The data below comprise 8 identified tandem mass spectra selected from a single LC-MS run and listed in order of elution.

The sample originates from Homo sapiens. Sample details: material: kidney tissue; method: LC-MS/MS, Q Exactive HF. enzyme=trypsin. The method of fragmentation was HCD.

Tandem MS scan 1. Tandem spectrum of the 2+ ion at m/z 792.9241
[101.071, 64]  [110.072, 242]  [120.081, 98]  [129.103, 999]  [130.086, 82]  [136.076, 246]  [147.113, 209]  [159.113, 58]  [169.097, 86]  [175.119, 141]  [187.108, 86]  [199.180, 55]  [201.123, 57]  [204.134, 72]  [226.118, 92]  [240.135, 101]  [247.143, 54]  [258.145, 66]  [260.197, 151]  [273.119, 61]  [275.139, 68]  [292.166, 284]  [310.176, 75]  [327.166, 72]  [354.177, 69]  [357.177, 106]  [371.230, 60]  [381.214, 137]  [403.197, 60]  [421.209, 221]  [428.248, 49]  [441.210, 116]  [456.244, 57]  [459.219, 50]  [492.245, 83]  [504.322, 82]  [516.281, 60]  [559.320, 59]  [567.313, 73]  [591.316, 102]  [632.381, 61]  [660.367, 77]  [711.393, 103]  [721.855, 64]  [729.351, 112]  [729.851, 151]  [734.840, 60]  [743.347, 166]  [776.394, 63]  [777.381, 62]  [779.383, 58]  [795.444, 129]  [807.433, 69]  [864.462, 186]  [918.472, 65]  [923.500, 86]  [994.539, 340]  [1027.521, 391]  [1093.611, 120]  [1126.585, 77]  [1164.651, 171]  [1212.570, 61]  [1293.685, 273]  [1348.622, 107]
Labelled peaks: 101.071 [Q immonium] | 129.103 [y1-H2O] | 130.086 [y1-NH3] | 136.076 [Y immonium] | 147.113 [y1] | 260.197 [y2] | 275.139 [b2-NH3] | 292.166 [b2] | 403.197 [b3-H2O] | 421.209 [b3] | 428.248 [internal KEAV] | 492.245 [b4] | 504.322 [y4] | 591.316 [b5] | 632.381 [y5] | 711.393 [y12++] | 795.444 [y6] | 923.500 [y7] | 994.539 [y8] | 1093.611 [y9] | 1164.651 [y10] | 1212.570 [b10] | 1293.685 [y11]
ID: YKEAVAQYQMIIK (prob. 0.99)
Measured neutral mass: 1583.834 Da

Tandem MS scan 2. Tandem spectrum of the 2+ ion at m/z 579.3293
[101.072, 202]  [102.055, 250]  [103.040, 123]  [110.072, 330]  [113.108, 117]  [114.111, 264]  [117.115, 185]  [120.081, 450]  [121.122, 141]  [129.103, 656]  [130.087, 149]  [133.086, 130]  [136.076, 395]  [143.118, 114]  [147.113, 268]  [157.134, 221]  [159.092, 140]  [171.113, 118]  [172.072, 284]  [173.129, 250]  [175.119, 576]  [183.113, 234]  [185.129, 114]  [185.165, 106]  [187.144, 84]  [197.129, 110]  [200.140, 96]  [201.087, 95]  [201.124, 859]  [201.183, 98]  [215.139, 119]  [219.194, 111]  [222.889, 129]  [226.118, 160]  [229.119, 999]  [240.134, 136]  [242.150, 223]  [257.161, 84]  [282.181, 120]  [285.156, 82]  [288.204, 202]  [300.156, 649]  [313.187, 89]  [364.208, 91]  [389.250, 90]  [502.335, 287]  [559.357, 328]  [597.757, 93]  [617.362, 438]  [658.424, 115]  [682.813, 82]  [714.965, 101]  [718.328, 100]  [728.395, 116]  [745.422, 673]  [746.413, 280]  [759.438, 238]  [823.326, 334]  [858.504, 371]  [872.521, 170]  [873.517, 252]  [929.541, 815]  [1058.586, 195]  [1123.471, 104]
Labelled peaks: 101.072 [Q immonium] | 102.055 [E immonium] | 157.134 [internal AI-CO] | 175.119 [y1] | 185.129 [internal AI] | 187.144 [internal TI-CO] | 197.129 [internal TI-H2O] | 201.087 [internal EA] | 201.124 [a2] | 215.139 [internal TI] | 229.119 [b2] | 242.150 [internal IQ] | 288.204 [y2] | 300.156 [b3] | 313.187 [internal AIQ] | 364.208 [y6-H2O++] | 502.335 [y4] | 617.362 [y5] | 728.395 [y6-NH3] | 745.422 [y6] | 858.504 [y7] | 929.541 [y8] | 1058.586 [y9]
ID: VEAIQDTILR (prob. 0.99)
Measured neutral mass: 1156.644 Da

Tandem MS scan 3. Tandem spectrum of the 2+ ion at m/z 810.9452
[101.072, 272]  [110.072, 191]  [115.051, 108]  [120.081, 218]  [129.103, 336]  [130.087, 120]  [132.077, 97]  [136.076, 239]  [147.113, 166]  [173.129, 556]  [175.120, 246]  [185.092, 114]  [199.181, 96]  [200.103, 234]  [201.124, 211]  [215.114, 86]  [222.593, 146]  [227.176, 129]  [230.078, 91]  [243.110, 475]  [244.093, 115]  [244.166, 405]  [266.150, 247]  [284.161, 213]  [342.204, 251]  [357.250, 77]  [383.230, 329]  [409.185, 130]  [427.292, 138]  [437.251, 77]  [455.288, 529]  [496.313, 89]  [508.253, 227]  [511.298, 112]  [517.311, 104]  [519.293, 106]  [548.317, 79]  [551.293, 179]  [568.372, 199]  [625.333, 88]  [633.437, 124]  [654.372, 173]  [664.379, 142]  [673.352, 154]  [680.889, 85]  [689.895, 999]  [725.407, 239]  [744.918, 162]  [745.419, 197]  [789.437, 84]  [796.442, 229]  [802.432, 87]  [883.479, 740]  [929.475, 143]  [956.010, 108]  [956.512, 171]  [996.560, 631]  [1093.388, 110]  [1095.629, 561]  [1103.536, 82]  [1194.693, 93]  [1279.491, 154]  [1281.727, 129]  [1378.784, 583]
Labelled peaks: 101.072 [Q immonium] | 110.072 [H immonium] | 115.051 [b1] | 173.129 [internal LS-CO] | 175.120 [y1] | 185.092 [internal PS] | 201.124 [internal LS] | 215.114 [a2] | 243.110 [b2] | 266.150 [internal PSV-H2O] | 284.161 [internal PSV] | 383.230 [internal PSVV] | 409.185 [b4-H2O] | 496.313 [internal PSVVL] | 508.253 [b5-H2O] | 517.311 [y5] | 548.317 [y11++] | 625.333 [b6] | 654.372 [y6] | 680.889 [y14-H2O++] | 689.895 [y14++] | 725.407 [y7] | 744.918 [y15-H2O++] | 745.419 [y15-NH3++] | 796.442 [y8] | 802.432 [precursor-NH3++] | 883.479 [y9] | 996.560 [y10] | 1095.629 [y11] | 1194.693 [y12] | 1281.727 [y13] | 1378.784 [y14]
ID: (carb)-AQPSVVLSAAHTVAAR (prob. 0.99)
Measured neutral mass: 1619.876 Da

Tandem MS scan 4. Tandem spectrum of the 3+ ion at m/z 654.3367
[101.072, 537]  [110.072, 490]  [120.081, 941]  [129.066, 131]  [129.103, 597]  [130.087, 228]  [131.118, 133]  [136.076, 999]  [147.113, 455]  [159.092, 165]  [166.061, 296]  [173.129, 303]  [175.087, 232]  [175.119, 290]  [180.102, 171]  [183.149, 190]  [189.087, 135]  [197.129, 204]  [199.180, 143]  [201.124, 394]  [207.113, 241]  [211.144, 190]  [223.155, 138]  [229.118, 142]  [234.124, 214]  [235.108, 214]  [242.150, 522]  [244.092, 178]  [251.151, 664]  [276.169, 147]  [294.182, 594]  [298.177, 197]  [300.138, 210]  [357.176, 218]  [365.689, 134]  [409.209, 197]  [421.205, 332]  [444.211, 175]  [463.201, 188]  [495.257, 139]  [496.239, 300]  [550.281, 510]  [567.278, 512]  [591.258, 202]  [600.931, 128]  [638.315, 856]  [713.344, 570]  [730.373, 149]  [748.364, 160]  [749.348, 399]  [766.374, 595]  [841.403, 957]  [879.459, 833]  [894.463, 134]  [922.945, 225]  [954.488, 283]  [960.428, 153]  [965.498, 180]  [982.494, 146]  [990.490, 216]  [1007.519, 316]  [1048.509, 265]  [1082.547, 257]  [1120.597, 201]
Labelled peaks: 101.072 [Q immonium] | 110.072 [H immonium] | 120.081 [F immonium] | 129.103 [y1-H2O] | 130.087 [y1-NH3] | 136.076 [Y immonium] | 147.113 [y1] | 207.113 [internal AY-CO] | 223.155 [a2] | 235.108 [internal AY] | 242.150 [internal QL] | 251.151 [b2] | 276.169 [y2-H2O] | 294.182 [y2] | 300.138 [internal PMA] | 357.176 [b6++] | 409.209 [y3] | 421.205 [b7++] | 463.201 [internal PMAY] | 495.257 [y9-H2O++] | 496.239 [y4] | 550.281 [b5] | 567.278 [y5] | 591.258 [internal PMAYQ] | 638.315 [y6] | 713.344 [b6] | 748.364 [y7-H2O] | 749.348 [y7-NH3] | 766.374 [y7] | 841.403 [b7] | 879.459 [y8] | 954.488 [b8] | 990.490 [y9-NH3] | 1007.519 [y9] | 1082.547 [b9] | 1120.597 [y10]
ID: IHPMAYQLQLQAASN(deam)FK (prob. 0.99)
Measured neutral mass: 1959.988 Da

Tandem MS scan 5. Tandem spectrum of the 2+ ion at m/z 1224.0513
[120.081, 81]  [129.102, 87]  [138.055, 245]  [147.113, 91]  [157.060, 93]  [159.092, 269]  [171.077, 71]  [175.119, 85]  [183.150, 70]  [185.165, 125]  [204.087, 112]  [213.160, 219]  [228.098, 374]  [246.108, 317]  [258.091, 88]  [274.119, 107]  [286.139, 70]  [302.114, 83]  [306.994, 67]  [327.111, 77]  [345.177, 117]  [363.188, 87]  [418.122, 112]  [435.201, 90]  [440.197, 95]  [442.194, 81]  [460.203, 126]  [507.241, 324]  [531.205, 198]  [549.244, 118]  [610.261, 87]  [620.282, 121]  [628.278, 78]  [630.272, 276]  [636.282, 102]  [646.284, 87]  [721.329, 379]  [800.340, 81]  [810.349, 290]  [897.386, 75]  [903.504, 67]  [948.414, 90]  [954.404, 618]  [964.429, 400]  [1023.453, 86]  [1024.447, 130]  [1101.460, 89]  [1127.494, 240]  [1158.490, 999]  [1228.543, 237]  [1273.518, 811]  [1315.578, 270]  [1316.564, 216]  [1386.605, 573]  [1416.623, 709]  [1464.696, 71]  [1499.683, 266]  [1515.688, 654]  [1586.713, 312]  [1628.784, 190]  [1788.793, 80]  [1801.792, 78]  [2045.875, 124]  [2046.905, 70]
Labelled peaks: 120.081 [F immonium] | 129.102 [y1-H2O] | 147.113 [y1] | 157.060 [b2-H2O] | 159.092 [W immonium] | 228.098 [b3-H2O] | 246.108 [b3] | 274.119 [internal WS] | 286.139 [internal AVD] | 302.114 [internal DW] | 345.177 [b4] | 363.188 [y3] | 442.194 [b5-H2O] | 460.203 [b5] | 507.241 [y5] | 628.278 [b6-H2O] | 636.282 [y6] | 646.284 [b6] | 810.349 [y8] | 897.386 [y9] | 948.414 [b9] | 954.404 [y10] | 1101.460 [y11] | 1158.490 [y12] | 1273.518 [y13] | 1386.605 [y14] | 1499.683 [y15] | 1586.713 [y16] | 1801.792 [y18]
ID: SSAVDWSQSLIN(deam)GFGSSSEGSSEK (prob. 0.99)
Measured neutral mass: 2446.088 Da

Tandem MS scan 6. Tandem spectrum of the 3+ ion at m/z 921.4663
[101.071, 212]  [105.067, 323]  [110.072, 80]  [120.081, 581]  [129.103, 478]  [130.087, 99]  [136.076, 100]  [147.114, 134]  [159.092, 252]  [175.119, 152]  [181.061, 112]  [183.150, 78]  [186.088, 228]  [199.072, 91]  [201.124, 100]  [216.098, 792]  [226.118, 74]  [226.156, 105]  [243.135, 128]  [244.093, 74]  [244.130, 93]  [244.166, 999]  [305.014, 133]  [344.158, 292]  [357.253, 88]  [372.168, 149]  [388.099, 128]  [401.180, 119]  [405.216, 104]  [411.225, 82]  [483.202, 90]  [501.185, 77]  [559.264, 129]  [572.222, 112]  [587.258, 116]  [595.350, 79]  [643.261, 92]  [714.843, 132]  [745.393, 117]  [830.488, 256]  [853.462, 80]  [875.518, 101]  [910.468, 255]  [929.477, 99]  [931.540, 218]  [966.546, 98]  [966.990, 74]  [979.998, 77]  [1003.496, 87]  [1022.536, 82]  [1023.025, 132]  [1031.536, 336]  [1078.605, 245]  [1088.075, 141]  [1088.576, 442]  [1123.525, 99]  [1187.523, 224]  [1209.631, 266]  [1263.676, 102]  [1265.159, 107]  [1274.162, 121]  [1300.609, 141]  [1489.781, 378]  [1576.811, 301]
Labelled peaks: 101.071 [Q immonium] | 120.081 [F immonium] | 129.103 [y1-H2O] | 130.087 [y1-NH3] | 147.114 [y1] | 159.092 [W immonium] | 186.088 [internal QG] | 199.072 [b2-NH3] | 216.098 [b2] | 226.156 [y2-H2O] | 243.135 [internal LE] | 244.130 [internal DK] | 244.166 [y2] | 344.158 [b3] | 357.253 [y3] | 372.168 [internal QGW] | 401.180 [b4] | 559.264 [a5] | 587.258 [b5] | 745.393 [y13++] | 830.488 [y7] | 910.468 [y16++] | 931.540 [y8] | 1022.536 [y18-H2O++] | 1023.025 [y18-NH3++] | 1031.536 [y18++] | 1078.605 [y9] | 1088.075 [y19++] | 1088.576 [y19++ isotope] | 1209.631 [y21++] | 1263.676 [y11] | 1265.159 [y22-NH3++] | 1489.781 [y13] | 1576.811 [y14]
ID: SQQGWLEIDKSPEGQFTQLMTLPK with an M+1 precursor (prob. 0.90)
Measured neutral mass: 2761.377 Da (M+1 peak)

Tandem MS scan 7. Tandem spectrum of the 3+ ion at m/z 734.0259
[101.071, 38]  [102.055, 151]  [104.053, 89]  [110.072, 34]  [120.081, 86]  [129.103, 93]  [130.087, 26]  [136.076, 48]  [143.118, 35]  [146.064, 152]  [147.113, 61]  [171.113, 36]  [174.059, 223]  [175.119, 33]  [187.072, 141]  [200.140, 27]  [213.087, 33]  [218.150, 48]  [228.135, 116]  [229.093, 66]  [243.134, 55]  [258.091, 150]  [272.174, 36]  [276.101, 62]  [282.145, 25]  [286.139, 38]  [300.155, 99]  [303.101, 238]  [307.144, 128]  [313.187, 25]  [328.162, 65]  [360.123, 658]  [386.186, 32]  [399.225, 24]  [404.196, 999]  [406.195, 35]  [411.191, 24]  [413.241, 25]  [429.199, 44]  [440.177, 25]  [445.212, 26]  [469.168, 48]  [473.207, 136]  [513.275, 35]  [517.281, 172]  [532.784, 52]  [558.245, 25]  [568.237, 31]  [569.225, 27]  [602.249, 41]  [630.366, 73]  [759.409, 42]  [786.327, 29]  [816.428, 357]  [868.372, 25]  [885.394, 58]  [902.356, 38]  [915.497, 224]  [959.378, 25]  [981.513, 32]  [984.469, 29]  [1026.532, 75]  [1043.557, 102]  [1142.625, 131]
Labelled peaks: 101.071 [Q immonium] | 102.055 [E immonium] | 104.053 [M immonium] | 129.103 [y1-H2O] | 130.087 [y1-NH3] | 143.118 [internal GL-CO] | 146.064 [a1] | 147.113 [y1] | 171.113 [internal GL] | 174.059 [b1] | 187.072 [internal EG] | 200.140 [internal VQ-CO] | 228.135 [internal VQ] | 229.093 [internal NGG] | 243.134 [internal LE] | 258.091 [internal PC(cam)] | 282.145 [internal EGL-H2O] | 286.139 [internal VGE] | 300.155 [internal EGL] | 303.101 [b2] | 307.144 [y2] | 313.187 [internal GGVV] | 328.162 [internal NGGV] | 360.123 [b3] | 386.186 [y3-H2O] | 399.225 [internal VGEL] | 404.196 [y3] | 413.241 [internal GELL] | 429.199 [internal EGLE] | 445.212 [a4] | 473.207 [b4] | 513.275 [y9-H2O++] | 517.281 [y4] | 602.249 [b5] | 630.366 [y5] | 759.409 [y6] | 816.428 [y7] | 902.356 [b8] | 915.497 [y8] | 959.378 [b9] | 1026.532 [y9-NH3] | 1043.557 [y9] | 1142.625 [y10]
ID: (ac)-MEGLEENGGVVQVGELLPC(cam)K (prob. 0.99)
Measured neutral mass: 2199.056 Da

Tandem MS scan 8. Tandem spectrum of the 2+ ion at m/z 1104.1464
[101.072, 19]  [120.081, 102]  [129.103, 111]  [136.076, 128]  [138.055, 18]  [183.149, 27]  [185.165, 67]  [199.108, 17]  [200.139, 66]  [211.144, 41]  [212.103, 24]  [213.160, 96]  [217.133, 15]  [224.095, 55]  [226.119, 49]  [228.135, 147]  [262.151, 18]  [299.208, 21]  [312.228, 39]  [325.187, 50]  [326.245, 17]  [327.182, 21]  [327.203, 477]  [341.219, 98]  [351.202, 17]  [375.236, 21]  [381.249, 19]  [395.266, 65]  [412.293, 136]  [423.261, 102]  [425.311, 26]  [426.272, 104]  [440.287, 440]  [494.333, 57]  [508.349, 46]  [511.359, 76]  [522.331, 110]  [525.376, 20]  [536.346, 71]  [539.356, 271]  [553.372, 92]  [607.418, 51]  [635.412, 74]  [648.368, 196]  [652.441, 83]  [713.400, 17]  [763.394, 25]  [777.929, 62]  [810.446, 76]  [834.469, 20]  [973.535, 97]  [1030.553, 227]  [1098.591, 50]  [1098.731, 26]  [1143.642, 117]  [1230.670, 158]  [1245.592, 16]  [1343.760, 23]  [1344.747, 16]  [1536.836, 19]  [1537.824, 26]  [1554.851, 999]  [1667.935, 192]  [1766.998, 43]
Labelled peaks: 183.149 [internal LP-CO] | 185.165 [a2] | 200.139 [internal LN-CO] | 211.144 [internal LP] | 212.103 [internal PN] | 213.160 [b2] | 228.135 [internal LN] | 262.151 [y2] | 299.208 [a3] | 325.187 [internal LPN] | 326.245 [internal LVL] | 327.203 [b3] | 341.219 [internal LNL] | 375.236 [y3] | 381.249 [internal LGPI] | 412.293 [a4] | 423.261 [b4-NH3] | 440.287 [b4] | 511.359 [a5] | 522.331 [b5-NH3] | 539.356 [b5] | 635.412 [b6-NH3] | 648.368 [y6] | 652.441 [b6] | 763.394 [y7] | 777.929 [y15++] | 834.469 [y16++] | 973.535 [y9] | 1030.553 [y10] | 1143.642 [y11] | 1230.670 [y12] | 1343.760 [y13] | 1536.836 [y15-H2O] | 1537.824 [y15-NH3] | 1554.851 [y15] | 1667.935 [y16] | 1766.998 [y17]
ID: VLNLVLPNLSLGPIDSSVLSR with an M+1 precursor (prob. 0.90)
Measured neutral mass: 2206.278 Da (M+1 peak)